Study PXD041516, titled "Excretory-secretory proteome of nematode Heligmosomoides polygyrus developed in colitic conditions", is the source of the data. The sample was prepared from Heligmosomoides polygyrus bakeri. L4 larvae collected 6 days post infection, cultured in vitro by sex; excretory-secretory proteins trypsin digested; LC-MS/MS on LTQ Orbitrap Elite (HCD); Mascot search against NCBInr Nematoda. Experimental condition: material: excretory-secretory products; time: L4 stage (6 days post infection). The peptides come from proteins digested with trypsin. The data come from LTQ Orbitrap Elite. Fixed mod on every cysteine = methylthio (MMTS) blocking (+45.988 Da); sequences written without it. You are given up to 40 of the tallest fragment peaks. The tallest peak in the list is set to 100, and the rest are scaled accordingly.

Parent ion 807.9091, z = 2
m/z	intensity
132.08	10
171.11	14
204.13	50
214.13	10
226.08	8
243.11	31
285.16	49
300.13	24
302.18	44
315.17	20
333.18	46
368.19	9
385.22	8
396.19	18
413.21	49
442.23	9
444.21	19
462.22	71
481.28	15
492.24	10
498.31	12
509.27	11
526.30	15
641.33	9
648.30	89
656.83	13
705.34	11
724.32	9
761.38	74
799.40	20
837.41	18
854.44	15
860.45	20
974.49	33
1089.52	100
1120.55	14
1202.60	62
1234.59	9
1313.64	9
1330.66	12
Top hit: LGNQLDNVLWEEGK
Match confidence: near certain
PTMs: none; Molecular formula: C71H111N19O24; Explained intensity: 84%; Protein: Venom allergen/ancylostoma secreted protein-like 3 isoform 1 (G4XWX0); Residues: 179-192; Protein's organism: Heligmosomoides polygyrus; Neutral mass: 1613.804 Da; Order not fixed by the main ion series: L1-G2, G13-K14
Annotated peaks: 171.11 b2, 204.13 y2, 243.11 NQ internal, 285.16 b3, 315.17 y3-18, 333.18 y3, 385.22 a4, 396.19 b4-17, 413.21 b4, 442.23 LDNV internal, 444.21 y4-18, 462.22 y4, 498.31 a5, 509.27 b5-17, 526.30 b5, 641.33 b6, 648.30 y5, 656.83 y11-18^2, 761.38 y6, 799.40 precursor-17^2, 837.41 b8-17, 854.44 b8, 860.45 y7, 974.49 y8, 1089.52 y9, 1202.60 y10, 1313.64 y11-17, 1330.66 y11